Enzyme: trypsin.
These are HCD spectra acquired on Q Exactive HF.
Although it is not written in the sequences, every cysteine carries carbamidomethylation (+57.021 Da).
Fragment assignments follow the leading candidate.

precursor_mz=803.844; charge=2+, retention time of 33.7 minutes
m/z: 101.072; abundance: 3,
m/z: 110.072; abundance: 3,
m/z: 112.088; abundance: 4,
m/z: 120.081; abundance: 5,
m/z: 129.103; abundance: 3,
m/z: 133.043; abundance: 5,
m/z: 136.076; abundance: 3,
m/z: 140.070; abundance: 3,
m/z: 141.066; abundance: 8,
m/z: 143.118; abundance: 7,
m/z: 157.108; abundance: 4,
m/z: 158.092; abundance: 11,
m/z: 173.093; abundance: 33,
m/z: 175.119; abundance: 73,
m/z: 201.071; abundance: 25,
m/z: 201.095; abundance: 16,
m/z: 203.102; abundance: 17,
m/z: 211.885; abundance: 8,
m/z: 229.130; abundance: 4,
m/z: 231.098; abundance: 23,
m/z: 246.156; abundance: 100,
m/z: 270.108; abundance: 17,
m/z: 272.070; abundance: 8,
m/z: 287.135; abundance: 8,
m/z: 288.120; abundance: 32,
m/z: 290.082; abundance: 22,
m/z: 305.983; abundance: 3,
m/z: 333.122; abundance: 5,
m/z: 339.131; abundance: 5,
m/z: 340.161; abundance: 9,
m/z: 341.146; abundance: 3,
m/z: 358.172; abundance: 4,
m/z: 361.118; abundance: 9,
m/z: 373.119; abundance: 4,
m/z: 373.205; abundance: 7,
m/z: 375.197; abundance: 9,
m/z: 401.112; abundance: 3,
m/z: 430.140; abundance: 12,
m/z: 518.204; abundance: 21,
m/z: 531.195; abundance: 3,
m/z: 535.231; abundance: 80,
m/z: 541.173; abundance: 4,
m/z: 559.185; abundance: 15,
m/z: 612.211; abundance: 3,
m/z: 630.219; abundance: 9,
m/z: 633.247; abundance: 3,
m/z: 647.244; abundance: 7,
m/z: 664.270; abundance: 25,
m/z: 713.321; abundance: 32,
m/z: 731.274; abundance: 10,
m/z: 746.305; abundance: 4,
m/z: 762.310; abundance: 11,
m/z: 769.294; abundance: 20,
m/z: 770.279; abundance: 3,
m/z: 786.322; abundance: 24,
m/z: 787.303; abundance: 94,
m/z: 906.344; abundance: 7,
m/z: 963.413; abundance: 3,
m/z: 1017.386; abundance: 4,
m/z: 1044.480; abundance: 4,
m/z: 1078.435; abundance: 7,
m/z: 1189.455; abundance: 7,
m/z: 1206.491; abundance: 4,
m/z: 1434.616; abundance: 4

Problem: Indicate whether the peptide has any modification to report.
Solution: No modifications to list.

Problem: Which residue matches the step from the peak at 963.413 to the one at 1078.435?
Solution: That is a gap of 115.022, so it matches aspartate (D) (residue mass 115.027).

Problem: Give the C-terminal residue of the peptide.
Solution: Glycine [G].

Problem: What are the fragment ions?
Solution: y2 173.093, y3 333.122, y5 633.247, y8 963.413, y9 1078.435, y10 1206.491, b2 231.098, b3 288.120, b12 1434.616, y10-NH3 1189.455, b3-H2O 270.108, a2 203.102, imm. Q 101.072, imm. H 110.072, imm. C(cam) 133.043, imm. Y 136.076

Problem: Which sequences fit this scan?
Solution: TEGLQDTQTHYCPG (prob. 99%)

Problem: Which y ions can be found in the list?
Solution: y2, y3, y5, y8, y9 and y10.

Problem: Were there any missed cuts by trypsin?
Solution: No.

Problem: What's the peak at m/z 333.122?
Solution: m/z 333.122 represents y3, namely the last 3 residues (CPG), charge 1+.